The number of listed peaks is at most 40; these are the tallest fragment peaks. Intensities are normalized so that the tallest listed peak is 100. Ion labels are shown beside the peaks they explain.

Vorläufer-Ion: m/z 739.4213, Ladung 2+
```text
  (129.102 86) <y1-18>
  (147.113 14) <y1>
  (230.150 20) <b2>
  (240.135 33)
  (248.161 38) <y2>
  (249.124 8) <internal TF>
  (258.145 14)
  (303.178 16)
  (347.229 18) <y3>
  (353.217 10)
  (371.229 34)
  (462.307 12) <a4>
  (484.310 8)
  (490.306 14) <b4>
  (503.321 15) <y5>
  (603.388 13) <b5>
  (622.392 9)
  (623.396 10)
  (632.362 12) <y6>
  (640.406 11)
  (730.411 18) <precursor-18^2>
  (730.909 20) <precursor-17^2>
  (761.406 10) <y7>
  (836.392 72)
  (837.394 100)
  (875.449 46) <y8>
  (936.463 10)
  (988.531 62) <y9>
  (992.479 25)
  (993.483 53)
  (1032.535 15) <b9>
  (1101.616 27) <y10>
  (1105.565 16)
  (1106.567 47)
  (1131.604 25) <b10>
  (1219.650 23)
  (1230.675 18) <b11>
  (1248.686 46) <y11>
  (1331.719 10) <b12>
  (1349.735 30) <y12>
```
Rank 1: KTFIINEEGVVTK
Conf.: 99%
Other contenders: n/a
Molecular formula: C67H112N16O21; Monoisotopic mass: 1476.8188 Da; Error: +6.3 ppm; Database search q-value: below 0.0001; Protein: thioredoxin-dependent peroxiredoxin (Celly_2734, F0RAI8); Precursor neutral mass: 1476.828 Da; Order not fixed by the main ion series: none
Probable co-eluting peptide: EKILGVPSYADAGR (2+), giving 258.145 b2, 303.178 y3, 371.229 b3, 484.310 b4, 640.406 b6, 836.392 y8, 992.479 y10, 1105.565 y11

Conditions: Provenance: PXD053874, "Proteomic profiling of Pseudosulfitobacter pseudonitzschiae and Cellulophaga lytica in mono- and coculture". Species in the dataset: Cellulophaga lytica and Pseudosulfitobacter pseudonitzschiae. Protease used: trypsin. How were the spectra acquired? On Orbitrap Exploris 480, using HCD.